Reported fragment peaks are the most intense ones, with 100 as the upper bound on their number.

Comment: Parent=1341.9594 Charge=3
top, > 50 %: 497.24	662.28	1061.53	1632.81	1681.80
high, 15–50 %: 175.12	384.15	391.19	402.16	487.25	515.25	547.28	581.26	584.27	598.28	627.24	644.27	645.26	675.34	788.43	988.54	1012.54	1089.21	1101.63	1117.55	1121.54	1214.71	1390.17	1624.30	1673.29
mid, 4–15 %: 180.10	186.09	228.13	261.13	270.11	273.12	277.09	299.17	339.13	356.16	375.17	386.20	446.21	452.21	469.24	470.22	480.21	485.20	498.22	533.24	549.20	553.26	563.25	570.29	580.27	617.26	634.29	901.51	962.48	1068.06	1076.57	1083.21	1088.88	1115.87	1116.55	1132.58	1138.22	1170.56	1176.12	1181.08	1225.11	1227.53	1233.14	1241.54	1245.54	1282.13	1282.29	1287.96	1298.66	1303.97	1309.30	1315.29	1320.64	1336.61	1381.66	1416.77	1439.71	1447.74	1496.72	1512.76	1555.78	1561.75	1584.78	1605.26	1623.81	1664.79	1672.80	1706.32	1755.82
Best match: ESANLM[Oxidation]PGSENVSENAQQPTRS[Phospho]PSSDLLSILQGVTDR
Estimated confidence: likely
Lower-ranked matches: ESANLM[Oxidation]PGSENVSENAQQPTRSPS[Phospho]SDLLSILQGVTDR (unlikely)
The site of the modification is ambiguous.
From protein: Protein ESSENTIAL FOR POTEXVIRUS ACCUMULATION 1 (EXA1, Q9FMM3) | Neutral mass: 4022.856 Da
Labelled peaks (first sequence): y31-H3PO4++ (1632.81); b5-H2O (497.24); b6 (662.28); y31++ (1681.80); y19++ (1061.53); b6-NH3 (645.26); b5 (515.25); b6-H2O (644.27); y19-H3PO4++ (1012.54); y9 (988.54); b6-CH4SO (598.28); y7 (788.43); y1 (175.12); y5 (547.28); b4-H2O (384.15); y31-NH3++ (1673.29); y25++ (1390.17); b4 (402.16); y6 (675.34); y11 (1214.71); y3 (391.19); a5 (487.25); y10 (1101.63); internal PGSENV (584.27); b5-NH3 (498.22); y8 (901.51); internal NLM[Oxidation] (375.17); y13 (1416.77); y27-H3PO4++ (1447.74); a6 (634.29); internal AN (186.09); y31-H2O++ (1672.80); y22++ (1225.11); y7-NH3++ (386.20); internal ANLM[Oxidation] (446.21); y32-H3PO4++ (1706.32); y20-H2O++ (1116.55); y23++ (1282.13); y23-H3PO4++ (1233.14); internal PGSEN (485.20); prec-CH4SO+++ (1320.64); b12 (1245.54); y2-NH3 (273.12); y27++ (1496.72); internal ANL (299.17); y21-NH3++ (1181.08); prec-H3PO4+++ (1309.30); y20-H3PO4++ (1076.57); internal LM[Oxidation] (261.13); y26++ (1439.71); y22-H3PO4++ (1176.12); y29-H3PO4++ (1555.78); b12-H2O (1227.53); y17++ (962.48); internal NL (228.13); y25-NH3++ (1381.66); b3-H2O (270.11)

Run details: This sample is of Arabidopsis thaliana origin. The sample: material: aerial parts; treatment: wind 4 m/s for 5 min; genotype: MKK1-TurboID transgenic. The spectra were recorded on Orbitrap Fusion Lumos.